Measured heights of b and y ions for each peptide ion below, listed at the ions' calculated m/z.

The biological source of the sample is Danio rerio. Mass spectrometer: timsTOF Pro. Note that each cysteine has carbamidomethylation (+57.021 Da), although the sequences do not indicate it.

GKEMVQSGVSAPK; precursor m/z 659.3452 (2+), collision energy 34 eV
244.166  0.51 y2
315.166  0.54 b3
315.203  1.00 y3
402.235  0.51 y4
446.207  0.57 b4
501.303  0.10 y5
545.275  0.68 b5
558.325  0.24 y6
645.357  0.73 y7
673.334  0.23 b6
760.366  0.23 b7
773.415  0.99 y8
817.387  0.58 b8
872.484  0.67 y9
916.456  0.12 b9
1003.488  0.28 b10
1003.524  0.12 y10
1074.525  0.40 b11
1132.567  0.46 y11

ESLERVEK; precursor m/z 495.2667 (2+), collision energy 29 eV
276.155  0.11 y2
330.166  0.17 b3
375.224  0.26 y3
459.209  0.11 b4
531.325  0.22 y4
615.310  0.23 b5
660.367  0.84 y5
714.378  0.20 b6
773.452  1.00 y6
843.421  0.54 b7
860.484  0.17 y7

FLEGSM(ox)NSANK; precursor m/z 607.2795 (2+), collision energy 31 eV
261.156  0.51 y2
261.160  1.00 b2
332.193  0.22 y3
390.202  0.33 b3
419.225  0.52 y4
447.224  0.15 b4
533.268  0.29 y5
534.256  0.81 b5
680.303  0.07 y6
681.291  0.40 b6
767.335  0.51 y7
795.334  0.16 b7
824.357  0.65 y8
882.366  0.19 b8
953.399  0.29 y9
953.403  0.59 b9
1066.483  0.26 y10

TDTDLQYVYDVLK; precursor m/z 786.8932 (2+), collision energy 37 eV
217.082  0.25 b2
260.197  0.10 y2
318.130  0.16 b3
359.265  0.07 y3
433.157  0.57 b4
474.292  0.63 y4
546.241  0.42 b5
637.356  0.53 y5
674.299  0.49 b6
736.424  0.75 y6
837.362  0.27 b7
899.487  1.00 y7
936.431  0.58 b8
1027.546  0.49 y8
1099.494  0.07 b9
1140.630  0.15 y9
1214.521  0.26 b10
1255.657  0.15 y10
1356.705  0.17 y11

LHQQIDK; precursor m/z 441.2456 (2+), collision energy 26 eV
251.150  0.23 b2
262.140  0.35 y2
375.224  0.38 y3
379.209  0.69 b3
503.282  0.34 y4
507.267  1.00 b4
620.352  0.17 b5
631.341  0.75 y5
735.378  0.28 b6
768.400  0.71 y6

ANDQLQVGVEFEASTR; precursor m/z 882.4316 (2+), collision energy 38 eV
276.167  0.39 y2
301.114  0.43 b3
363.199  0.46 y3
429.173  0.61 b4
434.236  0.32 y4
542.257  0.57 b5
563.278  0.18 y5
670.315  1.00 b6
710.347  0.34 y6
769.384  0.39 b7
826.405  0.21 b8
839.389  0.39 y7
925.474  0.10 b9
938.458  0.38 y8
995.479  0.61 y9
1054.516  0.08 b10
1094.548  0.36 y10
1222.606  0.29 y11
1335.690  0.20 y12

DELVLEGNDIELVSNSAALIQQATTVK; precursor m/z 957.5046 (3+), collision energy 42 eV
245.077  0.65 b2
246.181  0.30 y2
347.229  0.18 y3
358.161  1.00 b3
444.761  0.35 y8(2+)
448.277  0.18 y4
457.229  0.54 b4
519.314  0.25 y5
536.822  0.06 y10(2+)
570.313  0.48 b5
572.340  0.11 y11(2+)
647.372  0.26 y6
699.356  0.54 b6
716.394  0.31 y14(2+)
756.377  0.14 b7
765.928  0.29 y15(2+)
775.431  0.84 y7
870.420  0.33 b8
888.515  0.64 y8
985.447  0.19 b9
1001.599  0.22 y9
1072.636  0.48 y10
1086.579  0.15 y21(2+)
1098.531  0.05 b10
1143.673  0.12 y11
1151.100  0.05 y22(2+)
1207.642  0.29 y23(2+)
1227.574  0.16 b11
1230.705  0.21 y12
1257.177  0.12 y24(2+)
1340.658  0.18 b12
1431.780  0.10 y14
1439.726  0.05 b13

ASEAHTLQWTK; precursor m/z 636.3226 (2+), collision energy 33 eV
248.160  0.33 y2
288.119  0.60 b3
359.156  0.37 b4
434.240  0.46 y3
496.215  1.00 b5
562.298  0.46 y4
597.263  0.44 b6
675.382  0.54 y5
710.347  0.33 b7
776.430  0.35 y6
838.405  0.43 b8
913.489  0.79 y7
984.526  0.39 y8
1024.485  0.43 b9
1113.569  0.47 y9
1125.532  0.27 b10
1200.601  0.47 y10

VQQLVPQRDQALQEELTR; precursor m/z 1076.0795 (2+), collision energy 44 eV
356.193  0.67 b3
389.251  0.40 y3
469.277  0.54 b4
518.293  1.00 y4
568.345  0.73 b5
647.336  0.71 y5
959.516  0.73 y8
1064.585  0.63 b9
1087.574  0.46 y9

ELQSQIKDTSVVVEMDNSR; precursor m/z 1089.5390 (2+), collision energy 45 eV
262.151  0.44 y2
371.193  0.82 b3
376.194  0.67 y3
458.225  0.49 b4
491.221  0.72 y4
586.283  1.00 b5
622.261  0.64 y5
699.367  0.61 b6
751.304  0.56 y6
827.462  0.40 b7
850.372  0.49 y7
942.489  0.26 b8
949.441  0.13 y8
1043.537  0.30 b9
1048.509  0.10 y9
1130.569  0.23 b10
1135.541  0.57 y10
1229.637  0.12 b11
1236.589  0.82 y11
1351.616  0.21 y12
1479.711  0.22 y13

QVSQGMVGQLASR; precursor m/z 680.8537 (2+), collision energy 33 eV
333.188  0.18 y3
443.225  0.18 b4
446.272  0.36 y4
500.246  0.40 b5
574.331  0.24 y5
631.287  0.60 b6
631.352  0.98 y6
730.355  0.20 b7
730.421  0.73 y7
787.377  0.38 b8
861.461  0.16 y8
918.483  1.00 y9
1046.541  0.38 y10
1133.573  0.53 y11

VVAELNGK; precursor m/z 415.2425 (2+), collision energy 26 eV
199.144  0.12 b2
318.177  0.41 y3
399.224  0.28 b4
431.261  0.56 y4
560.304  0.39 y5
631.341  1.00 y6
730.409  0.43 y7